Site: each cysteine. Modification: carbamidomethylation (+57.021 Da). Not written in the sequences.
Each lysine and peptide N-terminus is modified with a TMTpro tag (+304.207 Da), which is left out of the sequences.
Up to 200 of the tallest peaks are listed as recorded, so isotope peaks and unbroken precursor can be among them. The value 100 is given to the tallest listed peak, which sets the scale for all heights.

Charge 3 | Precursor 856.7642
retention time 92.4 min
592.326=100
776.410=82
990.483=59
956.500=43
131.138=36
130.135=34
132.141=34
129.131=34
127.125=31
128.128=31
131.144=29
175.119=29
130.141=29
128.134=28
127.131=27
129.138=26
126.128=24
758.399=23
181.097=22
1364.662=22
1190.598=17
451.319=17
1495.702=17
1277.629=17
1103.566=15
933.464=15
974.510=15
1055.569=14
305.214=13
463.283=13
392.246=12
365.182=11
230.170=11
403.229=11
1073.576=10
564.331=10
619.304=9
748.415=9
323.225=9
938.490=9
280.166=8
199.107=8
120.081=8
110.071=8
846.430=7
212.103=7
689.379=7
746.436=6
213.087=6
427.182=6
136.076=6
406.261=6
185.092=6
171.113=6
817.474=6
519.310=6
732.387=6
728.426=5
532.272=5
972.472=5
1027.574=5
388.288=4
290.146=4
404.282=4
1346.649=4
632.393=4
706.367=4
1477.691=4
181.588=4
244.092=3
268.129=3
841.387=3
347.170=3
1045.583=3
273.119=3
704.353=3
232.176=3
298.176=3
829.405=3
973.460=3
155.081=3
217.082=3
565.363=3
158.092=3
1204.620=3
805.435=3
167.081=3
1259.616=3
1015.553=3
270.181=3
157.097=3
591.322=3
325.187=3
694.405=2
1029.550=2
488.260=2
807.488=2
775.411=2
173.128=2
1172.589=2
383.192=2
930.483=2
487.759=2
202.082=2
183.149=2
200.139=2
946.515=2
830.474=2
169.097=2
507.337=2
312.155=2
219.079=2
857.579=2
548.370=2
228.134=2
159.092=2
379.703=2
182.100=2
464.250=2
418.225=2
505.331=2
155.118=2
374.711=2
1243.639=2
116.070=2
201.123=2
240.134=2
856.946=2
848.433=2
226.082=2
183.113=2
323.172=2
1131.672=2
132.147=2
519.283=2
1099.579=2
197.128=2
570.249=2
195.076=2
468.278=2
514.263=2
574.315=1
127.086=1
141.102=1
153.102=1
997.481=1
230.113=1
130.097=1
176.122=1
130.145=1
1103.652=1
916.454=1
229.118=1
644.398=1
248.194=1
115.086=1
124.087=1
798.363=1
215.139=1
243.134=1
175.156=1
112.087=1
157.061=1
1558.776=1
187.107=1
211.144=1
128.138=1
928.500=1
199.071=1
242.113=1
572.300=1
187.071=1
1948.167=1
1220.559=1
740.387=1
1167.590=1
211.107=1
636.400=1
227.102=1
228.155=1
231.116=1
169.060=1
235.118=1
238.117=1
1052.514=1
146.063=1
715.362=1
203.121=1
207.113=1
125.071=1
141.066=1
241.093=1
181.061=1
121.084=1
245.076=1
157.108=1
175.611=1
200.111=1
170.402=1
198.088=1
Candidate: SAEPSPTVMSSSLGSNLSELDR
Confidence: confident, 99%
Formula: C100[13C]7H179N27[15N]2O41S
Precursor error: -0.1 ppm
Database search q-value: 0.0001
Organism: Mus musculus
Observed mass: 2567.271 Da
Residues whose order the peaks leave open: P6-T7
Peak annotations:
mz,ion
112.087,immonium R-NH3
126.128,reporter ion
127.125,reporter ion
127.131,reporter ion
128.128,reporter ion
128.134,reporter ion
128.138,reporter ion
129.131,reporter ion
129.138,reporter ion
130.135,reporter ion
130.141,reporter ion
130.145,reporter ion
131.138,reporter ion
131.144,reporter ion
132.141,reporter ion
132.147,reporter ion
157.097,PS-CO internal
157.108,y1-H2O
158.092,y1-NH3
167.081,PS-H2O internal
171.113,LG internal
173.128,TV-CO internal
175.119,y1
176.122,y1 isotope
181.097,PT-H2O internal
182.100,PT-H2O internal isotope
183.113,TV-H2O internal
185.092,PS internal
199.071,SE-H2O internal
199.107,PT internal
200.111,PT internal isotope
200.139,NL-CO internal
201.123,TV internal
202.082,SN internal
203.121,VM-CO internal
215.139,EL-CO internal
217.082,SE internal
219.079,MS internal
227.102,EP internal
228.134,NL internal
229.118,LD internal
231.116,VM internal
243.134,EL internal
273.119,y2-NH3
280.166,PTV-H2O internal
290.146,y2
298.176,PTV internal
305.214,whole tag
383.192,PSPT internal
392.246,b1
403.229,y3
463.283,b2
514.263,y4-H2O
532.272,y4
564.331,a3
574.315,b3-H2O
592.326,b3
619.304,y5
689.379,b4
715.362,y6-NH3
732.387,y6
748.415,a5
758.399,b5-H2O
776.410,b5
829.405,y7-NH3
846.430,y7
933.464,y8
946.515,a7
956.500,b7-H2O
972.472,y9-H2O
973.460,y9-NH3
974.510,b7
990.483,y9
1045.583,a8
1055.569,b8-H2O
1073.576,b8
1103.566,y10
1172.589,y11-H2O
1190.598,y11
1204.620,b9
1259.616,y12-H2O
1277.629,y12
1346.649,y13-H2O
1364.662,y13
1477.691,y14-H2O
1495.702,y14
Apparently also in the isolation window: DATNVGDEGGFAPNILENK/3 at m/z 857.12, with y1 451.319, y2 565.363, y3 694.405, b4 706.367, b5 805.435, y4 807.488, y7 1131.672

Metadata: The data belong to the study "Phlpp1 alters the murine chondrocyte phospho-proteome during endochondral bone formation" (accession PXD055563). This one is from Mus musculus. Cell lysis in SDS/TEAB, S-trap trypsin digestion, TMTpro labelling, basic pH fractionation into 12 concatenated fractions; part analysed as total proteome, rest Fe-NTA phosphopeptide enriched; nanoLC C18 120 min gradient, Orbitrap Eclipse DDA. enzyme=trypsin.